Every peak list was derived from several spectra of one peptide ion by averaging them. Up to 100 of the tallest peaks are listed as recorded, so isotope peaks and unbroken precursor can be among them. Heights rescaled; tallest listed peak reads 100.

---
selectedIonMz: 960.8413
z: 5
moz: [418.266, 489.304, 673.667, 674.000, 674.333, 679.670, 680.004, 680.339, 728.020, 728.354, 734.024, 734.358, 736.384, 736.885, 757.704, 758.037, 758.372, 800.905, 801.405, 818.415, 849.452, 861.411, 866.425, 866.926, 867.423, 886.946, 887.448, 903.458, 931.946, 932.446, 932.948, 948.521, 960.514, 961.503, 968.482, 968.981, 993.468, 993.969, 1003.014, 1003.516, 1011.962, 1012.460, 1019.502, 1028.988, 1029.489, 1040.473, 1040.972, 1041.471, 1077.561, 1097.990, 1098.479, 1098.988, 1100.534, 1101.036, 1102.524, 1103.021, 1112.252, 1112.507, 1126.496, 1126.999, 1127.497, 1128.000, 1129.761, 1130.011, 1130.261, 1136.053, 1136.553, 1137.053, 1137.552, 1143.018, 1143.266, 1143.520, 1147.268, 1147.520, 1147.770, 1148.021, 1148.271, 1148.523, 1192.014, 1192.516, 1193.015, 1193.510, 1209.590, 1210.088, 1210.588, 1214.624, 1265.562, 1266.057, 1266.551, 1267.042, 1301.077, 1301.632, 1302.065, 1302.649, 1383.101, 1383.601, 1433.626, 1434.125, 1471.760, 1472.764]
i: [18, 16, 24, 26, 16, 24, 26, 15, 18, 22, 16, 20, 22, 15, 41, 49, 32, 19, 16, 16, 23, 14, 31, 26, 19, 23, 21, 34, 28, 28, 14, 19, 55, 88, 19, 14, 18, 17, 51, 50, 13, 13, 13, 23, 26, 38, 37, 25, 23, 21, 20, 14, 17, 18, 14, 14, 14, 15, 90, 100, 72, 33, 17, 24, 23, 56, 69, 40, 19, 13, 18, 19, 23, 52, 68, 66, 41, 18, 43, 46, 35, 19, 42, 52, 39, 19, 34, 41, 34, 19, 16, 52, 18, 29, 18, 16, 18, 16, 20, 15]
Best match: TLAAQFNRPGHDIVDHYTYAFMGDGC[Carbamidomethyl]MMEGISHEVC[Carbamidomethyl]SLAGTLK 99%
Modifications: carbamidomethylation on C26 and carbamidomethylation on C36; Formula: C207H315N57O65S5; Intensity explained: 62%; Bond coverage: 21 of 42; Taxon: Escherichia coli
Fragment matches: 418.266 [y4], 489.304 [y5], 849.452 [y8], 948.521 [y9], 1077.561 [y10], 1214.624 [y11], 1471.760 [y14], 736.384 [y14^2+], 800.905 [y15^2+], 866.425 [y16^2+], 931.946 [y17^2+], 1011.962 [y18^2+], 1040.473 [y19^2+], 1097.990 [y20^2+], 1126.496 [y21^2+], 1192.014 [y22^2+], 1265.562 [y23^2+], 1301.077 [y24^2+], 818.415 [b15^2+], 886.946 [b16^2+], 968.482 [b17^2+], 679.670 [b18^3+], 1100.534 [b19^2+], 734.024 [b19^3+], 1136.053 [b20^2+], 757.704 [b20^3+], 1209.590 [b21^2+], 680.004 [b18^3+ isotope], 680.339 [b18^3+ 2nd isotope], 734.358 [b19^3+ isotope], 736.885 [y14^2+ isotope], 758.037 [b20^3+ isotope], 758.372 [b20^3+ 2nd isotope], 801.405 [y15^2+ isotope], 866.926 [y16^2+ isotope], 867.423 [y16^2+ 2nd isotope], 887.448 [b16^2+ isotope], 932.446 [y17^2+ isotope], 932.948 [y17^2+ 2nd isotope], 968.981 [b17^2+ isotope], 1012.460 [y18^2+ isotope], 1040.972 [y19^2+ isotope], 1041.471 [y19^2+ 2nd isotope], 1098.479 [y20^2+ isotope], 1098.988 [y20^2+ 2nd isotope], 1101.036 [b19^2+ isotope], 1126.999 [y21^2+ isotope], 1127.497 [y21^2+ 2nd isotope], 1128.000 [y21^2+ 3rd isotope], 1136.553 [b20^2+ isotope], 1137.053 [b20^2+ 2nd isotope], 1137.552 [b20^2+ 3rd isotope], 1192.516 [y22^2+ isotope], 1193.015 [y22^2+ 2nd isotope], 1193.510 [y22^2+ 3rd isotope], 1210.088 [b21^2+ isotope], 1210.588 [b21^2+ 2nd isotope], 1266.057 [y23^2+ isotope], 1266.551 [y23^2+ 2nd isotope], 1267.042 [y23^2+ 3rd isotope], 1472.764 [y14 isotope]

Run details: The biological material was derived from Escherichia coli. For these spectra the fragmentation method was HCD.